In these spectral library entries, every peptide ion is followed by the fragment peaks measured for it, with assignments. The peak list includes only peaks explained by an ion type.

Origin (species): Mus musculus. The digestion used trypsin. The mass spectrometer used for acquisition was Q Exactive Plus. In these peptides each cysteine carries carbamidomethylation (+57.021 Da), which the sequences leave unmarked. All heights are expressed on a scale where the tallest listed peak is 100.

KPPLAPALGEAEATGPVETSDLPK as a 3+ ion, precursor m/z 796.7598
(169.097,16%) <AP internal>
(169.133,19%) <PV-CO internal>
(187.071,13%) <GE internal>
(197.128,6%) <PV internal>
(201.086,30%) <EA internal>
(226.154,19%) <b2>
(244.165,50%) <y2>
(258.108,15%) <GEA internal>
(272.124,6%) <AEA internal>
(282.180,11%) <PLA internal>
(308.197,9%) <PPL internal>
(326.171,12%) <PVE internal>
(357.249,16%) <y3>
(379.232,22%) <PPLA internal>
(468.242,11%) <PALGE internal>
(472.277,6%) <y4>
(487.786,22%) <b10^2>
(493.262,38%) <y9^2>
(507.329,25%) <b5>
(521.773,6%) <y10^2>
(523.305,15%) <b11^2>
(539.282,12%) <PALGEA internal>
(559.306,13%) <y5>
(587.826,10%) <b12^2>
(675.419,18%) <b7>
(771.389,6%) <y7-H2O>
(788.505,29%) <b8>
(789.390,45%) <y7>
(845.525,20%) <b9>
(888.471,19%) <y8>
(974.565,43%) <b10>
(985.518,89%) <y9>
(1042.537,100%) <y10>
(1045.606,28%) <b11>
(1143.589,46%) <y11>
(1174.650,23%) <b12>
(1196.606,10%) <y12-H2O>
(1214.630,21%) <y12>
(1245.674,15%) <b13>
(1346.736,13%) <b14>
(1403.752,12%) <b15>
Confidence: high

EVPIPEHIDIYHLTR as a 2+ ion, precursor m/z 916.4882
(136.075,3%) <immonium Y>
(175.118,8%) <y1>
(183.149,31%) <PI-CO internal>
(197.128,3%) <VP internal>
(199.107,8%) <PE-CO internal>
(201.123,17%) <a2>
(211.143,13%) <PI internal>
(223.154,3%) <HI-CO internal>
(227.102,4%) <PE internal>
(229.117,17%) <b2>
(251.150,3%) <HI internal>
(308.159,4%) <b3-H2O>
(326.169,14%) <b3>
(364.162,13%) <PEH internal>
(389.251,3%) <y3>
(477.245,4%) <IPEH internal>
(526.309,8%) <y4>
(584.316,33%) <y9^2>
(592.269,8%) <PEHID internal>
(689.369,10%) <y5>
(697.364,100%) <y11^2>
(705.353,3%) <PEHIDI internal>
(753.905,3%) <y12^2>
(907.481,8%) <parent-H2O^2>
(1030.570,24%) <y8>
(1167.635,16%) <y9>
(1296.668,3%) <y10>
(1393.719,84%) <y11>
(1506.803,6%) <y12>
(1603.850,13%) <y13>
Confidence: high

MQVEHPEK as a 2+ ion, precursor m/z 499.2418
(70.066,47%) <immonium P>
(72.081,30%) <immonium V>
(84.045,28%) <immonium E-H2O>
(84.081,70%) <immonium K-NH3>
(101.071,12%) <immonium Q>
(102.055,28%) <immonium E>
(104.053,63%) <immonium M>
(110.071,100%) <immonium H>
(129.102,66%) <y1-H2O>
(130.086,30%) <y1-NH3>
(147.112,56%) <y1>
(243.080,5%) <b2-NH3>
(258.144,24%) <y2-H2O>
(260.106,15%) <b2>
(366.177,10%) <VEH internal>
(373.207,29%) <y3>
(510.267,4%) <y4>
(738.381,19%) <y6>
(849.404,7%) <y7-NH3>
Confidence: high